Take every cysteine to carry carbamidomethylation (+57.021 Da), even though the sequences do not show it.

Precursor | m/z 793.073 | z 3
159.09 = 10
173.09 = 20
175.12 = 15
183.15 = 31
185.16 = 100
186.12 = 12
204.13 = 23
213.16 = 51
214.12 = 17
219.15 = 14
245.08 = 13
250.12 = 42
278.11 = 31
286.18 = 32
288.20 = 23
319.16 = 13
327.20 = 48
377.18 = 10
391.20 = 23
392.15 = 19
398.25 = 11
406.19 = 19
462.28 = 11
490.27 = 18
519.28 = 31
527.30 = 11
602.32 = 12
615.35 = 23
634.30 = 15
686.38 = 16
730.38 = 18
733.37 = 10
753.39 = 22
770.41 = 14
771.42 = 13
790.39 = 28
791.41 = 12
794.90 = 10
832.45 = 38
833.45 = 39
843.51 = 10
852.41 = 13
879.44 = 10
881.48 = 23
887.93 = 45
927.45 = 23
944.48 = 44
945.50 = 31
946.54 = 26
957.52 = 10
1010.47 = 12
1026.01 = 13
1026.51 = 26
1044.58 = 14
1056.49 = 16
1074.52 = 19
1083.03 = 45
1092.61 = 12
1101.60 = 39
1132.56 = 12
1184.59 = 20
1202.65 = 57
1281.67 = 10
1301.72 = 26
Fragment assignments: {"a2": 185.16, "int VN-CO": 186.12, "b2": 213.16, "int VN": 214.12, "int DE": 245.08, "int NY-CO": 250.12, "int NY": 278.11, "y3": 319.16, "b3": 327.20, "int VNY": 377.18, "int NYL": 391.20, "int DEF": 392.15, "y4": 406.19, "b4": 490.27, "y5": 519.28, "y6": 634.30, "y13++": 730.38, "y7": 733.37, "y8": 790.39, "y14++": 794.90, "y15++": 852.41, "y16++": 887.93, "y9": 927.45, "y17++": 944.48, "y18++": 1026.01, "y18++ isotope": 1026.51, "y10": 1056.49, "y19-NH3++": 1074.52, "y19++": 1083.03, "y20++": 1132.56, "y11": 1184.59}
Leading candidate: IVNYLADEFKKEHGVDLSGDK
Confidence in the match: 98%
PTMs: none
Chemical formula: C106H165N27O35
Share of listed intensity explained: 55%
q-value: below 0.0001
Measured neutral mass: 2376.197 Da
Residues whose order the peaks leave open: F9-K10, G19-K21

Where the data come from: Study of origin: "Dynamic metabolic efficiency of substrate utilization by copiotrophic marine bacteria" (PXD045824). The study covers Alteromonas macleodii and Ruegeria pomeroyi DSS-3. Digestion of the proteins employed trypsin. The data come from Orbitrap Fusion.